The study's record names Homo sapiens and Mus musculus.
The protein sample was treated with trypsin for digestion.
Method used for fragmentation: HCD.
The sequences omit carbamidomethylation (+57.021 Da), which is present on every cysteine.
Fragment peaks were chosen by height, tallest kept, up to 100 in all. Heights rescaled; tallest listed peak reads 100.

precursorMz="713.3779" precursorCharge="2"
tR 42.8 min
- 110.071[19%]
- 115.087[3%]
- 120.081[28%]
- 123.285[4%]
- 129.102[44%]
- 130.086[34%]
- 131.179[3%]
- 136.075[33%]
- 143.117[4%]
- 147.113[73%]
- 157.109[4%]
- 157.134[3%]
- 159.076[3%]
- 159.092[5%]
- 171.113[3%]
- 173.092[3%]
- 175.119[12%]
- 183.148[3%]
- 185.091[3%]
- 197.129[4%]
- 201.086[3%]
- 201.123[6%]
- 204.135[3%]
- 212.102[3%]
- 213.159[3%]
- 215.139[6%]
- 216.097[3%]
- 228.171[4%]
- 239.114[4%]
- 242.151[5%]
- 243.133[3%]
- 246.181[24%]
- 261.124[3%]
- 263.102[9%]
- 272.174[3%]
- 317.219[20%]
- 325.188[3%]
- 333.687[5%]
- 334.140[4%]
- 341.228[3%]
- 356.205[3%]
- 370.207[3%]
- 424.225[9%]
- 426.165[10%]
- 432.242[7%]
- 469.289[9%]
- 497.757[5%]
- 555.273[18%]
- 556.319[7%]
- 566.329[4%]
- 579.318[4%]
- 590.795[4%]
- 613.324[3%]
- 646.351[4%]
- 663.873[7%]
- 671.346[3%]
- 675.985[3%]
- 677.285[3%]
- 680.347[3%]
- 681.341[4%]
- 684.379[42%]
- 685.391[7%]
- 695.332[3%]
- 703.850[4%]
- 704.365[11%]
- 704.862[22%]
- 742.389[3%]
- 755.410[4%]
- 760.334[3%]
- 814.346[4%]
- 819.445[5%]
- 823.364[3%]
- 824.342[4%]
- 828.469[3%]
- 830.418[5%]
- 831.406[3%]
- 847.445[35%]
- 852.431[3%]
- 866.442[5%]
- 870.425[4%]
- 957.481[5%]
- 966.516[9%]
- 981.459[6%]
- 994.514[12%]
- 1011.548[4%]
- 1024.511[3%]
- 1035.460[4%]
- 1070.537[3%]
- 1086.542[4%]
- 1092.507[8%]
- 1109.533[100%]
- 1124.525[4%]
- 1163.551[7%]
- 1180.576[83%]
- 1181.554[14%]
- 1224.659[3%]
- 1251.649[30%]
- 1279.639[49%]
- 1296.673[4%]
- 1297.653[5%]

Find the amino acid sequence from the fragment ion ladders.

The 2+ precursor at m/z 713.3779 corresponds to a neutral mass of 1424.741 Da.

The y series goes from the C-terminus, and its starting value is water plus a proton (19.018):
y1 147.113: +128.095 = K
y2 246.181: +99.068 = V
y3 317.219: +71.038 = A
y4 432.242: +115.023 = D
y5 579.318: +147.076 = F
y6 742.389: +163.071 = Y
y8 957.481: +215.092 = maybe N + T, or Q + S; order not shown
From the end of the y ladder to the whole peptide (MH+): 468.27 = an unassigned stretch

Here is the b series, read from the N-terminus and starting from a proton (1.007):
b ion 356.205: +355.198 = an unassigned stretch
b ion 469.289: +113.084 = L/I
b ion 556.319: +87.030 = S
b ion 684.379: +128.060 = Q
b ion 847.445: +163.066 = Y
b ion 994.514: +147.069 = F
b ion 1109.533: +115.019 = D
b ion 1180.576: +71.043 = A
b ion 1279.639: +99.063 = V
End of the b ladder to MH+ - H2O: 128.10 = K

Combined: (355.198 Da)LSQYFDAVK. These steps give only the mass of each gap. L = Leu or Ile.

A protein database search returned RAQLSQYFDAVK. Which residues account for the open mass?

355.198 = RAQ (calculated 355.197)
Its calculated mass is 1424.741 Da, and the precursor gives 1424.741.

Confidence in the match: 0.99
Fragment matches: b9+ at 1109.533; b10+ at 1180.576; y1+ at 147.113; b11+ at 1279.639; y1-H2O+ at 129.102; b6+ at 684.379; b7+ at 847.445; y1-NH3+ at 130.086; Y immonium at 136.075; y11-H2O+ at 1251.649; F immonium at 120.081; y2+ at 246.181; prec-NH3++ at 704.862; y3+ at 317.219; b9++ at 555.273; b8+ at 994.514; prec-H2O++ at 704.365; internal YFD at 426.165; b7++ at 424.225; b4+ at 469.289; internal FD at 263.102; a8+ at 966.516; b9-NH3+ at 1092.507; b5+ at 556.319; b10-NH3+ at 1163.551; y4+ at 432.242; internal LS at 201.123; b6-H2O++ at 333.687; y8+ at 957.481; b8++ at 497.757; a7+ at 819.445; internal QL at 242.151; b7-NH3+ at 830.418; y7+ at 870.425; y5+ at 579.318; internal AV-CO at 143.117; b10++ at 590.795; internal FDA at 334.140; y2-H2O+ at 228.171; internal AV at 171.113; y7-H2O+ at 852.431; internal SQ at 216.097; b3+ at 356.205; y6+ at 742.389; y9+ at 1070.537